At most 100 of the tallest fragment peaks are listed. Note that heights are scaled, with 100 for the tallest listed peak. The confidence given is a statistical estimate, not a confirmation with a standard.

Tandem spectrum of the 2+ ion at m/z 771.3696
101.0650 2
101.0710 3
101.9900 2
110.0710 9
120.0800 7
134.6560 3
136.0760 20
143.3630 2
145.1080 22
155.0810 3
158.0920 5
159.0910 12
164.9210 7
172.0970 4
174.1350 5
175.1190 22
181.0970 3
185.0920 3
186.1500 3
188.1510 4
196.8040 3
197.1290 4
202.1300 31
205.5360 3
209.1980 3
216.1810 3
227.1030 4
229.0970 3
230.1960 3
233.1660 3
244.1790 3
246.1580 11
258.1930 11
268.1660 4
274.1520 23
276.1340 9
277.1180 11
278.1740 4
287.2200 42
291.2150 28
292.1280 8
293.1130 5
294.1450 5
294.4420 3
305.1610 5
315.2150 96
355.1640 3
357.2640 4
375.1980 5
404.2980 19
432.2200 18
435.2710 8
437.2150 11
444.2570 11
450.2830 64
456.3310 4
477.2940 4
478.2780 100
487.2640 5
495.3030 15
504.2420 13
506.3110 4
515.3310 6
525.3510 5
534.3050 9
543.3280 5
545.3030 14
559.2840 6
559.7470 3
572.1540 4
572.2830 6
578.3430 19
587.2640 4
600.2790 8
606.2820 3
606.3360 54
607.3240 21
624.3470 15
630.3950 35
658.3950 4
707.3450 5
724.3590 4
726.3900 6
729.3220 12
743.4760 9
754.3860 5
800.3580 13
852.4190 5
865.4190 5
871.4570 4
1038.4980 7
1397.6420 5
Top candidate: [iTRAQ4plex]-ETEWQSSDLFR
Match probability: 0.90
Alternatives: none
Explained intensity: 14% | Source protein: Coiled-coil domain containing 180 (Ccdc180, J3QNE4) | Species: Mus musculus | Precursor neutral mass: 1540.725 Da | Residues whose order the peaks leave open: S6-D8, L9-F10
Peaks accounted for: 101.0710 = Q immonium; 120.0800 = F immonium; 145.1080 = tag ion; 158.0920 = y1-NH3; 159.0910 = W immonium; 175.1190 = y1; 246.1580 = a1; 274.1520 = b1; 305.1610 = y2-NH3; 375.1980 = b2; 435.2710 = y3; 504.2420 = b3; 724.3590 = y6; 852.4190 = y7; 1038.4980 = y8

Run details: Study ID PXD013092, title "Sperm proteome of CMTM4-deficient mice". The biological source of the sample is Mus musculus. The digest was prepared with trypsin. Measured on Q Exactive.